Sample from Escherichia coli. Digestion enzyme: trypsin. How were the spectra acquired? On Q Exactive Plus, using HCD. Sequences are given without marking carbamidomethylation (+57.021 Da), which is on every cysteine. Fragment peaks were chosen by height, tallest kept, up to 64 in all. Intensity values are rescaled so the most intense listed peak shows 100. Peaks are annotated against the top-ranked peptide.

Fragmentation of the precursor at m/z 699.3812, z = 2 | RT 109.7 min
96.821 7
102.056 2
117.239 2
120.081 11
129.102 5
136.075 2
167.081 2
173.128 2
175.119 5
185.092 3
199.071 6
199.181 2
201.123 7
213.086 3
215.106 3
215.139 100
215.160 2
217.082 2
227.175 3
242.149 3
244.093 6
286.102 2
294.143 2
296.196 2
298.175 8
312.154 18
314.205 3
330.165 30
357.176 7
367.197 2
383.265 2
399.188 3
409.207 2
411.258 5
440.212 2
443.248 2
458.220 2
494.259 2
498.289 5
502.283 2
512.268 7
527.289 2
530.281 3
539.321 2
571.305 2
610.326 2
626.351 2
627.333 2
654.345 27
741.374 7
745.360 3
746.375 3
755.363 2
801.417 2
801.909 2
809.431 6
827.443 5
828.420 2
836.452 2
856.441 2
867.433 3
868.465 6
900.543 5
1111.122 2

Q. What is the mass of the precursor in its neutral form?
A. Subtract 1.00728 from the m/z and multiply the result by 2: 1396.748 Da.

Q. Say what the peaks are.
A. 215.139 -> y_2 +PV | 458.220 -> y_4 +QD | 571.305 -> y_5 +I | 868.465 -> y_8 +PSL | 217.082 -> b_2 +ES | 330.165 -> b_3 +L | 443.248 -> b_4 +L | 530.281 -> b_5 +S | 627.333 -> b_6 +P | 827.443 -> b_8 +SL | 440.212 -> y_4-H2O | 199.071 -> b_2-H2O | 312.154 -> b_3-H2O | 512.268 -> b_5-H2O | 809.431 -> b_8-H2O | 102.056 -> a_1 | 502.283 -> a_5 | 167.081 -> internal SP-H2O | 173.128 -> internal SL-CO | 185.092 -> internal SP | 199.181 -> internal LL-CO | 201.123 -> internal SL | 213.086 -> internal DP | 227.175 -> internal LL | 242.149 -> internal IQ | 244.093 -> internal QD | 296.196 -> internal SLL-H2O | 298.175 -> internal LSP | 314.205 -> internal SLL | 357.176 -> internal IQD | 411.258 -> internal LLSP | 654.345 -> internal PSLIQD

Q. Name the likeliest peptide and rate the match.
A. ESLLSPSLIQDPV
Assignment confidence: near certain, 99%